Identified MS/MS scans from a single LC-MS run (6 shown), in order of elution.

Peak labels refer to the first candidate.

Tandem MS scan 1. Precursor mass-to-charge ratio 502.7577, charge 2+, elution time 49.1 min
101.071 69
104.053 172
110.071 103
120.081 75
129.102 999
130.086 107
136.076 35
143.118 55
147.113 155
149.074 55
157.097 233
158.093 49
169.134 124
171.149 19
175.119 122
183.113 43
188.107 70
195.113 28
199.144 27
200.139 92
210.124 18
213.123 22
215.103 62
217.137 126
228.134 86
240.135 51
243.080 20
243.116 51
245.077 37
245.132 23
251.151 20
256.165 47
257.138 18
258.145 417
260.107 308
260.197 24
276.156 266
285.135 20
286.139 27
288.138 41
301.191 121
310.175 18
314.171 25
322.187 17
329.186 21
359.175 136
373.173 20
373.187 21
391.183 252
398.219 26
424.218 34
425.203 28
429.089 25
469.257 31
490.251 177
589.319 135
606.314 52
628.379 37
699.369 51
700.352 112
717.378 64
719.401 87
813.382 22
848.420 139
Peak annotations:
* 147.113 = y1 +K
* 276.156 = y2 +E
* 391.183 = y3 +D
* 490.251 = y4 +V
* 589.319 = y5 +V
* 717.378 = y6 +Q
* 848.420 = y7 +M
* 157.097 = b1 +[Carbamyl]-I
* 288.138 = b2 +M
* 130.086 = y1-NH3
* 258.145 = y2-H2O
* 373.173 = y3-H2O
* 699.369 = y6-H2O
* 700.352 = y6-NH3
* 129.102 = a1
* 171.149 = internal-VV-CO
* 199.144 = internal-VV
* 200.139 = internal-QV-CO
* 215.103 = internal-VD
* 228.134 = internal-QV
* 245.077 = internal-DE
* 260.107 = internal-MQ
* 314.171 = internal-VVD
* 359.175 = internal-MQV
* 101.071 = Q immonium
* 104.053 = M immonium
Proposed peptide: [Carbamyl]-IMQVVDEK 99%
Elemental formula: C42H73N11O15S | Mass error: +0.0 ppm | Explained intensity: 70% | Neutral mass: 1003.501 Da

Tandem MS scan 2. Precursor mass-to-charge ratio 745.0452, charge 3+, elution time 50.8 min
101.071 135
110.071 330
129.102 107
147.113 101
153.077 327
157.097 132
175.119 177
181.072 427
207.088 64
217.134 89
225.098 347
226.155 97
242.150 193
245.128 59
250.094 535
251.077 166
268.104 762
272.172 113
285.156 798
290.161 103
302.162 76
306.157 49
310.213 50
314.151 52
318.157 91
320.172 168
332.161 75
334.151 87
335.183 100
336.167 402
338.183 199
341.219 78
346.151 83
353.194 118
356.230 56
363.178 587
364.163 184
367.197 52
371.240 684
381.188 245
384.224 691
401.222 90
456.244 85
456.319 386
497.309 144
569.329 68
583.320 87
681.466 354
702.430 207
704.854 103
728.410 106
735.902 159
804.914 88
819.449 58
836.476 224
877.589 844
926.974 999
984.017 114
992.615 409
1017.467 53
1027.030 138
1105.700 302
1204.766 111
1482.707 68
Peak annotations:
* 175.119 = y1 +R
* 272.172 = y2 +P
* 371.240 = y3 +V
* 583.320 = y5 +PD
* 836.476 = y7 +PR
* 704.854 = y12^2
* 804.914 = y14^2 +SL
* 926.974 = y16^2 +PF
* 1027.030 = y18^2 +SL
* 181.072 = b1 +[Carbamyl]-H
* 268.104 = b2 +S
* 381.188 = b3 +L
* 819.449 = y7-NH3
* 250.094 = b2-H2O
* 363.178 = b3-H2O
* 153.077 = a1
* 353.194 = a3
* 217.134 = internal-PF-CO
* 245.128 = internal-PF
* 314.151 = internal-PFS-H2O
* 332.161 = internal-PFS
* 101.071 = Q immonium
* 110.071 = H immonium
Proposed peptide: [Carbamyl]-HSLPFSLPSQMEPRPDVPR 99%
Elemental formula: C98H153N29O29S | Mass error: +1.3 ppm | Explained intensity: 45% | Neutral mass: 2232.114 Da

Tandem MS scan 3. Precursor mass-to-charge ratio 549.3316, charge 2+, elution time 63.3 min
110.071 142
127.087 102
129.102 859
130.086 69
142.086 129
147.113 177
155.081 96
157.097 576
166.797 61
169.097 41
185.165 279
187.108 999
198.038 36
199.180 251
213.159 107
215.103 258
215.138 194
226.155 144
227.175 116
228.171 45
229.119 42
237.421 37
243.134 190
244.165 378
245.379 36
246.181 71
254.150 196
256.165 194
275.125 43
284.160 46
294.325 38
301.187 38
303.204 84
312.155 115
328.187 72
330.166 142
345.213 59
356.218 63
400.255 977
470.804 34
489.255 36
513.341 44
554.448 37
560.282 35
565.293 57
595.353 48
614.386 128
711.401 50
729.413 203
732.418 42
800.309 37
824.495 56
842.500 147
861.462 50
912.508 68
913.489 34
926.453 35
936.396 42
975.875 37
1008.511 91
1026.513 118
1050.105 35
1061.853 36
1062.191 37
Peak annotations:
* 147.113 = y1 +K
* 246.181 = y2 +V
* 303.204 = y3 +G
* 400.255 = y4 +P
* 513.341 = y5 +L
* 614.386 = y6 +T
* 729.413 = y7 +D
* 842.500 = y8 +L
* 157.097 = b1 +[Carbamyl]-L
* 256.165 = b2 +V
* 130.086 = y1-NH3
* 711.401 = y7-H2O
* 824.495 = y8-H2O
* 129.102 = a1
* 228.171 = a2
* 127.087 = internal-PG-CO
* 155.081 = internal-PG
* 185.165 = internal-VL-CO
* 213.159 = internal-VL
* 215.138 = internal-TL
* 229.119 = internal-LD
* 254.150 = internal-PGV
* 312.155 = internal-LDT-H2O
* 328.187 = internal-VLD
* 330.166 = internal-LDT
Proposed peptide: [Carbamyl]-LVLDTLPGVK 99%
Elemental formula: C50H88N12O15 | Mass error: -0.5 ppm | Explained intensity: 56% | Neutral mass: 1096.649 Da

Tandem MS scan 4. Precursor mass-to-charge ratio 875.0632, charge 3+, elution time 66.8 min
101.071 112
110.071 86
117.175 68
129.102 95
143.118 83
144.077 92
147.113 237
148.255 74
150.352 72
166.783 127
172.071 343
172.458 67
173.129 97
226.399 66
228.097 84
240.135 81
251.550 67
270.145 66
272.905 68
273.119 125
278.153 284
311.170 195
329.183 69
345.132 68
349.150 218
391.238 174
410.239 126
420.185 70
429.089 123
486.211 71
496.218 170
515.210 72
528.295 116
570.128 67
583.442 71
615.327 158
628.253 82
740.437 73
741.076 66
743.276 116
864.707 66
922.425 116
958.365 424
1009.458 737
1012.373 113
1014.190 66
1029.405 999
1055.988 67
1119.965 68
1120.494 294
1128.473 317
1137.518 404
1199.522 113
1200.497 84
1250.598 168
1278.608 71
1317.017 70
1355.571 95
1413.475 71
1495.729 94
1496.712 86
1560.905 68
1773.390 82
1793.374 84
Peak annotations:
* 147.113 = y1 +K
* 278.153 = y2 +M
* 391.238 = y3 +L
* 528.295 = y4 +H
* 615.327 = y5 +S
* 922.425 = y7 +C[Carbamidomethyl]F
* 1009.458 = y8 +S
* 1137.518 = y9 +Q
* 1250.598 = y10 +L
* 172.071 = b1 +[Carbamyl]-Q
* 273.119 = b2 +T
* 628.253 = b5 +MSH
* 743.276 = b6 +D
* 958.365 = b8 +SQ
* 1029.405 = b9 +A
* 515.210 = b9^2
* 1128.473 = b10 +V
* 129.102 = y1-H2O
* 1120.494 = y9-NH3
* 1012.373 = b9-NH3
* 1355.571 = b13-H2O
* 144.077 = a1
* 311.170 = internal-SLQ-H2O
* 329.183 = internal-SLQ
* 101.071 = Q immonium
* 110.071 = H immonium
Proposed peptide: [Carbamyl]-QTMSHDSQAVASSLQSC[Carbamidomethyl]FSHLMK 99%
Elemental formula: C107H171N33O38S3 | Mass error: +2.0 ppm | Explained intensity: 65% | Neutral mass: 2622.168 Da

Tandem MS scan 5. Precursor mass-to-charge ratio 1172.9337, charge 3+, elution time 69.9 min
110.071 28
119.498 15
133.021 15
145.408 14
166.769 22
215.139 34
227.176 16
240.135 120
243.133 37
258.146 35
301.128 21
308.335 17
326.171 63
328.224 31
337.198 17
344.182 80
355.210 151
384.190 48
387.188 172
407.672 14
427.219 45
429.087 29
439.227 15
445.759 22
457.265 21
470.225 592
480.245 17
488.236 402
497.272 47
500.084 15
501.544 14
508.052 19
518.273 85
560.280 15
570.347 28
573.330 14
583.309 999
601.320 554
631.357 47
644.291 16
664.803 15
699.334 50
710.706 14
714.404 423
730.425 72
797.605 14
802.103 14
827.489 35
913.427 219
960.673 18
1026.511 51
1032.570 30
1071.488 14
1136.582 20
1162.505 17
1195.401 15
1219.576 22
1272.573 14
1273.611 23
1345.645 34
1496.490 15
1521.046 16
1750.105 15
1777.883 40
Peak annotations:
* 355.210 = y3 +HAK
* 518.273 = y4 +Y
* 631.357 = y5 +L
* 730.425 = y6 +V
* 1136.582 = y9 +YQD
* 1777.883 = y15
* 1345.645 = y24^2
* 258.146 = b2 +[Carbamyl]-TL
* 387.188 = b3 +E
* 488.236 = b4 +T
* 601.320 = b5 +L
* 714.404 = b6 +L
* 827.489 = b7 +L
* 337.198 = y3-H2O
* 560.280 = y9-NH3^2
* 240.135 = b2-H2O
* 470.225 = b4-H2O
* 583.309 = b5-H2O
* 215.139 = internal-TL
* 227.176 = internal-LL
* 243.133 = internal-LE
* 301.128 = internal-HY
* 326.171 = internal-LET-H2O
* 328.224 = internal-TLL
* 344.182 = internal-LET
* 384.190 = internal-PTAN
* 457.265 = internal-LETL
* 497.272 = internal-PTANI
* 110.071 = H immonium
Proposed peptide: [Carbamyl]-TLETLLLPTANISDVDPAHAQHYQDVLYHAK 90%
Elemental formula: C157H242N42O50 | Mass error: +3.1 ppm | Explained intensity: 82% | Neutral mass: 3515.779 Da

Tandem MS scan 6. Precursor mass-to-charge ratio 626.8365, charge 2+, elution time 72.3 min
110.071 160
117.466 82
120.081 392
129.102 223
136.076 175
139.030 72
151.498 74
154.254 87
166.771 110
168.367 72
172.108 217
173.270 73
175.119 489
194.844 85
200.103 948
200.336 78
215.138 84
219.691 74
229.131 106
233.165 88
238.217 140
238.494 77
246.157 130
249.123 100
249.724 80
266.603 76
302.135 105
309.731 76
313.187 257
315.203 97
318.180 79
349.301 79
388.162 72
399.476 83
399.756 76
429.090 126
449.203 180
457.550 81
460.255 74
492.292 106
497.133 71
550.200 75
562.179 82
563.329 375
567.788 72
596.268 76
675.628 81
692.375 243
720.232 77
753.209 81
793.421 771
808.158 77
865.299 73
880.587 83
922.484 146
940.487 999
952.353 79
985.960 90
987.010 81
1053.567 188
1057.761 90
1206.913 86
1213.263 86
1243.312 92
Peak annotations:
* 175.119 = y1 +R
* 246.157 = y2 +A
* 492.292 = y4 +FV
* 563.329 = y5 +A
* 692.375 = y6 +E
* 793.421 = y7 +T
* 940.487 = y8 +F
* 1053.567 = y9 +I
* 200.103 = b2 +[Carbamyl]-GV
* 313.187 = b3 +I
* 460.255 = b4 +F
* 229.131 = y2-NH3
* 922.484 = y8-H2O
* 172.108 = a2
* 249.123 = internal-FT
* 302.135 = internal-TEA
* 318.180 = internal-AFV
* 449.203 = internal-FTEA
* 120.081 = F immonium
Proposed peptide: [Carbamyl]-GVIFTEAFVAR 99%
Elemental formula: C58H89N15O16 | Mass error: -2.2 ppm | Explained intensity: 59% | Neutral mass: 1251.658 Da

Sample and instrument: Organism: Homo sapiens. Sample details: clinical group: histologically normal; time: adult; material: CD4+ T cells; extract: basic reversed-phase peptide fractionation; method: basic reversed-phase fractionation, LTQ Orbitrap Velos; fraction: 14. Cleavage enzyme: trypsin. The technique used to fragment the peptides was HCD.